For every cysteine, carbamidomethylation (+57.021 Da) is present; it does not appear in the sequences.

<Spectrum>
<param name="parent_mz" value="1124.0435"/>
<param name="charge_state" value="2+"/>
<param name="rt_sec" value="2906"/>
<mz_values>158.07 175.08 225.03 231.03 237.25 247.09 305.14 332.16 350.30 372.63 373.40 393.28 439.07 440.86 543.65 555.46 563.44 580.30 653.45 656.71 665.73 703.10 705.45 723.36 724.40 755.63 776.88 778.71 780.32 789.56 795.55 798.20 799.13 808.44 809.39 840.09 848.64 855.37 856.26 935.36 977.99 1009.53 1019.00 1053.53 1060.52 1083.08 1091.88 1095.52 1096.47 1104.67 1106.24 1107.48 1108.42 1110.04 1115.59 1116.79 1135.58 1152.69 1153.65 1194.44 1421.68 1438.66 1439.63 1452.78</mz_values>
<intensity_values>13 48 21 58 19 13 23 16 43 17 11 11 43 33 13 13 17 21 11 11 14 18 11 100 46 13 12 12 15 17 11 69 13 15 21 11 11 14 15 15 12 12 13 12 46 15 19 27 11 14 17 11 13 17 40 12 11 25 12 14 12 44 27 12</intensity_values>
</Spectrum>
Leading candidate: LVHSTDRPFVCPDCGLAFR
ID confidence: firm
Mods: only the fixed ones; Monoisotopic mass: 2246.0725 Da; Explained intensity: 48%; Cleavages seen: 11 of 18; Organism: Homo sapiens; Residues whose order the peaks leave open: L1-H3, S4-T5, P8-F9, P12-D13, G15-L16, A17-F18
Peak assignments: 158.07 = y1-NH3, 175.08 = y1, 305.14 = y2-NH3, 332.16 = b3-H2O, 350.30 = b3, 393.28 = y3, 563.44 = y5, 653.45 = b6, 705.45 = y6-H2O or b12 2+, 723.36 = y6, 724.40 = y6 M+1, 798.20 = y13 2+, 809.39 = b7, 855.37 = y14 2+, 935.36 = y8, 1053.53 = b9, 1095.52 = y9, 1096.47 = y9 M+1, 1135.58 = b10-NH3, 1152.69 = b10, 1153.65 = b10 M+1, 1194.44 = y10, 1421.68 = y12-NH3, 1438.66 = y12, 1439.63 = y12 M+1

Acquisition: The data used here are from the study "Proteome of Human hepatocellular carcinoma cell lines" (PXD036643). The sample was prepared from Homo sapiens. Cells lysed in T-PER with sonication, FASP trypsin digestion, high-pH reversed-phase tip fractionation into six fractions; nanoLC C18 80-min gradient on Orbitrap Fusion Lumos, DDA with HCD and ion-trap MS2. Protein digestion was performed with trypsin. The fragments were produced by HCD. MS2 resolution: low (0.5 m/z tolerance).